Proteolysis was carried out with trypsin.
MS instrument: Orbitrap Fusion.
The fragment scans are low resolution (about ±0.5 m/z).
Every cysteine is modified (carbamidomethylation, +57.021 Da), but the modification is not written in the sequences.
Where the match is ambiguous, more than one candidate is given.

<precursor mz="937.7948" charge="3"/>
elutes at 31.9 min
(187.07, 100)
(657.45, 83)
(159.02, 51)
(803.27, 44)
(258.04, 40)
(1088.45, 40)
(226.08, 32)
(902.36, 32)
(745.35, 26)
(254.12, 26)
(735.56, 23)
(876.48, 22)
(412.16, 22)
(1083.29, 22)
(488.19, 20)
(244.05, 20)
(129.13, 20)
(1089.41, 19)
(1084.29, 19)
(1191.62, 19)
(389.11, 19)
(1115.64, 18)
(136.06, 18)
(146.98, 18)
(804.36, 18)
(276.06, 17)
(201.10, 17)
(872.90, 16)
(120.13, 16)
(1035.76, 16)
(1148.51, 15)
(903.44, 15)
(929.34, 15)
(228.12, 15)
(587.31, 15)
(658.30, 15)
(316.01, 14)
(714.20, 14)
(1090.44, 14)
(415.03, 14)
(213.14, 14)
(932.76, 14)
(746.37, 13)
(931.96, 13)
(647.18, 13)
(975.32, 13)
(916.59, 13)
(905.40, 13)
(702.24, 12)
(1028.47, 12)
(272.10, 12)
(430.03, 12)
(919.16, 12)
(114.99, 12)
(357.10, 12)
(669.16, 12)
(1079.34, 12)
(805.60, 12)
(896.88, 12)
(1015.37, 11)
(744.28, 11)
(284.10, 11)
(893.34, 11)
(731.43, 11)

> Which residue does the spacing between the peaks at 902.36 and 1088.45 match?
The spacing comes out at 186.09. That corresponds to tryptophan (W), residue mass 186.08.

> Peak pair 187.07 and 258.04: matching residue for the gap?
gap=70.97; residue=alanine (A); residue mass=71.04

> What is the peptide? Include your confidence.
DAAGDSESTLLHETAPQWVTDVVIEK, 0.99

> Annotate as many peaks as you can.
- 146.98: y1
- 159.02: W immonium
- 187.07: b2
- 258.04: b3
- 276.06: y2
- 389.11: y3
- 430.03: b5
- 488.19: y4
- 587.31: y5
- 657.45: y11++
- 702.24: y6
- 714.20: b14++
- 803.27: y7
- 804.36: y7 13C
- 876.48: y15++
- 902.36: y8
- 903.44: y8 13C
- 929.34: b10-H2O
- 931.96: parent-H2O+++
- 932.76: y16++
- 1088.45: y9
- 1089.41: y9 13C
- 1148.51: y20++
- 1191.62: y21++

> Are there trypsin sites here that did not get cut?
No site was missed.